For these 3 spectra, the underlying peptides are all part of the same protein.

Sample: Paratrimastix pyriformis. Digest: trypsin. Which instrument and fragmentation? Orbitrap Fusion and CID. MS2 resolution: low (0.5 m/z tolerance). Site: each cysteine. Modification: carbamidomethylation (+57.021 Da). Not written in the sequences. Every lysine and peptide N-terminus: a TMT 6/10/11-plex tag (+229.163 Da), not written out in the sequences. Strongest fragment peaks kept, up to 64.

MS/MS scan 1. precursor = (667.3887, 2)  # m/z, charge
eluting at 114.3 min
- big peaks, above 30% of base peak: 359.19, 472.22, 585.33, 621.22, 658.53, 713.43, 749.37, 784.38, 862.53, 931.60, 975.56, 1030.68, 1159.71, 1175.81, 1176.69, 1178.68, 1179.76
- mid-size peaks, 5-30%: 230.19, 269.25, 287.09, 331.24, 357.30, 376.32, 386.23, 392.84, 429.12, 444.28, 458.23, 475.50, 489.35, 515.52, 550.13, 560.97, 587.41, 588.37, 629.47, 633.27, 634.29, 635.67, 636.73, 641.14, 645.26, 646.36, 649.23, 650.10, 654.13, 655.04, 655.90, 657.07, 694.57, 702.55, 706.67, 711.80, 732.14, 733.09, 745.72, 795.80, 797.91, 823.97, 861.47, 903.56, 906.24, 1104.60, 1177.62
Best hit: EILQAFVER
Confidence: 99%
Labelled peaks:
658.53 → prec-H2O²⁺
862.53 → y7
784.38 → b5
931.60 → b6
1159.71 → b8
975.56 → y8
585.33 → b3
359.19 → b1
713.43 → b4
472.22 → b2
1030.68 → b7
621.22 → y5
749.37 → y6
550.13 → y4
331.24 → a1
444.28 → a2
287.09 → y2-NH3
386.23 → y3-NH3

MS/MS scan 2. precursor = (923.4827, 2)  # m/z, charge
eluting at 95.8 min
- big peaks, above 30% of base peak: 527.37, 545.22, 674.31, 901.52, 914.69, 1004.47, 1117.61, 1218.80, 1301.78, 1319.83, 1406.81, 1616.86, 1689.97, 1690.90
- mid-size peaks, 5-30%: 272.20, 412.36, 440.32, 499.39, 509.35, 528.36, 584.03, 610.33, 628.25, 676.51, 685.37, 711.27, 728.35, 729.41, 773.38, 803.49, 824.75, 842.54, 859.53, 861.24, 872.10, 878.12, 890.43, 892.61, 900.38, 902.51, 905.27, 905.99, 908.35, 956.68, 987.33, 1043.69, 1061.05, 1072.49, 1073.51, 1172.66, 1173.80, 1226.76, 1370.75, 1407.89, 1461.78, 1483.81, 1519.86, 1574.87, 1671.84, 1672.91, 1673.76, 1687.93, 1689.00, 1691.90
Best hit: PLSTTLNSEECIPR
Confidence: 99%
Labelled peaks:
914.69 → prec-H2O²⁺
1406.81 → y12
1301.78 → b10
1218.80 → y10
1319.83 → y11
527.37 → b3
1004.47 → y8
674.31 → y5
1117.61 → y9
545.22 → y4
440.32 → b2
1172.66 → b9
729.41 → b5
1574.87 → b12
842.54 → b6
890.43 → y7
956.68 → b7
1461.78 → b11
628.25 → b4
711.27 → b5-H2O
412.36 → a2
1043.69 → b8
803.49 → y6
1519.86 → y13
272.20 → y2
987.33 → y8-NH3
1671.84 → b13
1672.91 → b13 isotope
1407.89 → y12 isotope
509.35 → b3-H2O
1173.80 → b9 isotope
824.75 → b6-H2O
610.33 → b4-H2O
499.39 → a3

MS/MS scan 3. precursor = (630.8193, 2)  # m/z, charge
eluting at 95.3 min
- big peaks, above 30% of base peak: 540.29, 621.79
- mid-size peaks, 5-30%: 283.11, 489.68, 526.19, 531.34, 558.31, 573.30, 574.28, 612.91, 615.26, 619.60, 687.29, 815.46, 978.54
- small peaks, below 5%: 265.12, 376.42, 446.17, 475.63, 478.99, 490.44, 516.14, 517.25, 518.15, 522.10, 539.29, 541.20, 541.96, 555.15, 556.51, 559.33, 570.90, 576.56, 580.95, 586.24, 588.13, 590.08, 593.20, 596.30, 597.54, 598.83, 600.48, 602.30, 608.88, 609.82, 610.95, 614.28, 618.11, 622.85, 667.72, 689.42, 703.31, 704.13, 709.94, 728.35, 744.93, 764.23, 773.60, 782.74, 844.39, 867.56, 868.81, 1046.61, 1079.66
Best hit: NTLEQYTY
Confidence: 98%
Labelled peaks:
540.29 → b3-H2O
621.79 → prec-H2O²⁺
978.54 → b6
815.46 → b5
283.11 → y2
687.29 → b4
558.31 → b3
703.31 → y5
446.17 → y3
1079.66 → b7
265.12 → y2-H2O
541.20 → b3-H2O isotope
559.33 → b3 isotope
704.13 → y5 isotope

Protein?
97 kDa heat shock protein (PAPYR_1497, A0ABQ8UTH8).

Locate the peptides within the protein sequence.
PLSTTLNSEECIPR (374-387), EILQAFVER (685-693), NTLEQYTY (712-719).

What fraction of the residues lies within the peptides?
covered=31; length=964 residues; coverage=3%